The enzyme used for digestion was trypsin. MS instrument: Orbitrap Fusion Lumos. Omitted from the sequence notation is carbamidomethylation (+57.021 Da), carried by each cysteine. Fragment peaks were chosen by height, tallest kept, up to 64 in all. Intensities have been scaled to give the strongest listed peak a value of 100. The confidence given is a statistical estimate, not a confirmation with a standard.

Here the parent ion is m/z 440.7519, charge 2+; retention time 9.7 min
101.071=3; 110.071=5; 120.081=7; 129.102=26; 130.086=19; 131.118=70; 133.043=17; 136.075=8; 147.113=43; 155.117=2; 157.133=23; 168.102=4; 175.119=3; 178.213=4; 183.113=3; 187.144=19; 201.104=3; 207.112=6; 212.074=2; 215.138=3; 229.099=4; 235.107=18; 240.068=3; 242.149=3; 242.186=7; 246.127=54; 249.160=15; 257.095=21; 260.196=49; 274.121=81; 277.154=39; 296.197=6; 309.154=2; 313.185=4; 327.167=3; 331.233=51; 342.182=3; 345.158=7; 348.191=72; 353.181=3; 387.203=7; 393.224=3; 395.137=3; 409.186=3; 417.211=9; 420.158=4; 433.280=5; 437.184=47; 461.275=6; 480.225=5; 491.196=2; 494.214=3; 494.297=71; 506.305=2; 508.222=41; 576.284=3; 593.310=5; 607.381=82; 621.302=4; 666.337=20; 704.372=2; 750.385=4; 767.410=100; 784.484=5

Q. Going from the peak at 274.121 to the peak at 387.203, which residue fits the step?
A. The step is 113.082; leucine or isoleucine (L/I) has residue mass 113.084 and matches it.

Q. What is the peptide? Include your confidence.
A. LCIYALK - 99%

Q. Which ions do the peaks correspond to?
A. y1 = 147.113, y2 = 260.196, y3 = 331.233, y4 = 494.297, y5 = 607.381, y6 = 767.410, b2 = 274.121, b3 = 387.203, b5 = 621.302, y1-18 = 129.102, y1-17 = 130.086, y2-18 = 242.186, y6-17 = 750.385, a2 = 246.127, a5 = 593.310, int(YA-28) = 207.112, int(YA) = 235.107, int(IY-28) = 249.160, int(IY) = 277.154, int(IYA) = 348.191, int(CIY) = 437.184, int(IYAL) = 461.275, int(CIYA) = 508.222, C(cam) immonium = 133.043, Y immonium = 136.075

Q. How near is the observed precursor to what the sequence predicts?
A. The calculated m/z comes out at 440.7517, for an error of +0.5 ppm.

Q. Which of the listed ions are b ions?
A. b2, b3 and b5.

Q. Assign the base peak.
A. The peak at m/z 767.410 is the ion y6, which here means the last 6 residues (CIYALK), charge 1+.

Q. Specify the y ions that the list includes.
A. y1, y2, y3, y4, y5 and y6.